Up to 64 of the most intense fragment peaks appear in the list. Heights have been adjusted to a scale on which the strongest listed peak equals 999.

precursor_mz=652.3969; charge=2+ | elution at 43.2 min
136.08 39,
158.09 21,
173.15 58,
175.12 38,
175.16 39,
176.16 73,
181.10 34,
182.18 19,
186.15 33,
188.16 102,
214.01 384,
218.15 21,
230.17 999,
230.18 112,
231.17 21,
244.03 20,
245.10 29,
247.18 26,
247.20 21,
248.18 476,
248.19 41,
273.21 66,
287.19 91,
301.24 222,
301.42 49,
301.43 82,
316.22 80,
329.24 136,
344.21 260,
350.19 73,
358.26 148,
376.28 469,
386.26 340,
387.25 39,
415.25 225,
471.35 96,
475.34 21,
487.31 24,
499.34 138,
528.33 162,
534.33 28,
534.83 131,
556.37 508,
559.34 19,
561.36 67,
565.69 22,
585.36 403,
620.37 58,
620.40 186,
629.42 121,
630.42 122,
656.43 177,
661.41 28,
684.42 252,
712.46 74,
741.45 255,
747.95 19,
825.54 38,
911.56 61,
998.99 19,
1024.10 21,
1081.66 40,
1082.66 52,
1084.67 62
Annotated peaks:
* 230.17 = tag ion
* 316.22 = a1
* 344.21 = b1
* 358.26 = y1-18
* 376.28 = y1
* 387.25 = a2
* 415.25 = b2
* 528.33 = b3
* 556.37 = y3-64
* 585.36 = b4
* 620.37 = y3
* 620.40 = p-64(2+)
* 656.43 = a5
* 684.42 = b5
* 712.46 = y5-64
* 825.54 = y6-64
Top candidate: (+229.16)-NALGVPM(+15.99)K(+229.16)
Certainty: 0.98
Other candidates: none
Mods: a TMT 6/10/11-plex tag on the N-terminus, oxidation on M7 and a TMT 6/10/11-plex tag on K8; Theoretical neutral mass: 1302.7735 Da; Bond coverage: 6 of 7; Taxon: Mus musculus; Order not shown by the fragments: P6-M7

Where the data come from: The material is from Mus musculus. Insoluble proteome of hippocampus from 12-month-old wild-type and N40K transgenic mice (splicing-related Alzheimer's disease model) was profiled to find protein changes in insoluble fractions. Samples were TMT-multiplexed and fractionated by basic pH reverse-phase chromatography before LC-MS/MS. Sample details: run type: fraction series; material: hippocampus; time: 12 months of age; extract: RIPA-insoluble fraction (8 M urea, 2% SDS); tmt mix: wild type and N40K transgenic; fraction: 25. Digestion protease: trypsin. For these measurements the instrument was Q Exactive HF and fragmentation was done by HCD.